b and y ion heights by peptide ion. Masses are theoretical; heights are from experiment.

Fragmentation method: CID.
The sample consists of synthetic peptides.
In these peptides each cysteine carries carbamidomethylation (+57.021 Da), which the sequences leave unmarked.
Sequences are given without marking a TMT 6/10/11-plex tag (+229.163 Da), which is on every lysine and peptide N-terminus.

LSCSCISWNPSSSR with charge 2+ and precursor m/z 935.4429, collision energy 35
343.254	20	b1
349.183	3	y3
430.286	13	b2
436.215	2	y4
517.257	3	y9 2+
533.268	51	y5
590.317	14	b3
647.311	37	y6
677.349	12	b4
764.319	4	y13 2+
833.390	22	y7
837.380	44	b5
920.422	60	y8
950.464	35	b6
1033.506	17	y9
1037.496	36	b7
1193.537	18	y10
1223.575	23	b8
1280.569	26	y11
1337.618	100	b9
1434.671	1	b10
1440.599	22	y12
1521.703	5	b11
1527.631	76	y13
1608.735	3	b12
1695.767	12	b13

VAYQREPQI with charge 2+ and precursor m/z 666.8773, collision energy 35
260.160	2	y2
329.239	31	b1
357.213	20	y3
385.711	1	y6 2+
400.276	21	b2
424.253	29	b5 2+
467.243	3	y7 2+
486.256	3	y4
488.774	69	b6 2+
502.762	3	y8 2+
537.301	18	b7 2+
563.339	22	b3
601.330	100	b8 2+
642.357	14	y5
691.398	19	b4
770.416	10	y6
847.499	9	b5
933.479	31	y7
976.541	18	b6
1004.516	71	y8

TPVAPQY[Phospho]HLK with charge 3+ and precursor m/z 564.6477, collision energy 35
313.713	10	y3 2+
331.218	20	b1
376.276	75	y1
428.271	100	b2
435.228	22	y4 2+
489.360	55	y2
499.257	10	y5 2+
527.339	35	b3
547.784	97	y6 2+
583.302	41	y7 2+
598.376	91	b4
602.292	42	b8 2+
626.419	28	y3
632.836	4	y8 2+
658.834	23	b9 2+
681.363	33	y9 2+
695.429	7	b5
823.488	14	b6
869.448	9	y4
1066.517	10	b7
1094.560	4	y6

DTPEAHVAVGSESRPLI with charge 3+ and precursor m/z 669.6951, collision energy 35
342.239	3	y3
345.197	5	b1
440.722	100	b6 2+
446.245	3	b2
490.256	46	b7 2+
498.340	3	y4
525.775	61	b8 2+
575.309	48	b9 2+
585.372	15	y5
603.819	20	b10 2+
632.854	8	y12 2+
647.335	6	b11 2+
672.340	5	b4
711.857	12	b12 2+
714.414	6	y6
743.377	38	b5
755.373	6	b13 2+
801.446	15	y7
831.944	3	y16 2+
833.423	35	b14 2+
858.468	61	y8
880.436	6	b6
938.492	1	b16 2+
957.536	29	y9
1028.573	47	y10
1127.642	10	y11

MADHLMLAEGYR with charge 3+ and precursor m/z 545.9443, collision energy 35
169.595	1	y2 2+
175.119	2	y1
338.182	1	y2
342.670	91	b4 2+
361.211	3	b1
395.204	14	y3
399.212	100	b5 2+
420.208	1	y7 2+
432.248	5	b2
464.733	45	b6 2+
476.750	3	y8 2+
521.275	38	b7 2+
524.246	25	y4
556.793	9	b8 2+
595.283	50	y5
602.793	1	y10 2+
621.315	15	b9 2+
649.825	6	b10 2+
684.334	38	b4
708.367	56	y6
731.357	2	b11 2+
797.418	2	b5
839.408	60	y7
928.458	1	b6
952.492	8	y8

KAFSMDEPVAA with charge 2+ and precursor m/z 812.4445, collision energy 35
357.213	5	y4
512.307	3	b5 2+
569.820	76	b6 2+
587.428	2	b1
634.341	48	b7 2+
658.465	1	b2
682.868	31	b8 2+
732.323	100	y7
767.921	97	b10 2+
805.534	1	b3
892.566	2	b4
1023.606	2	b5
1138.633	14	b6
1267.676	23	b7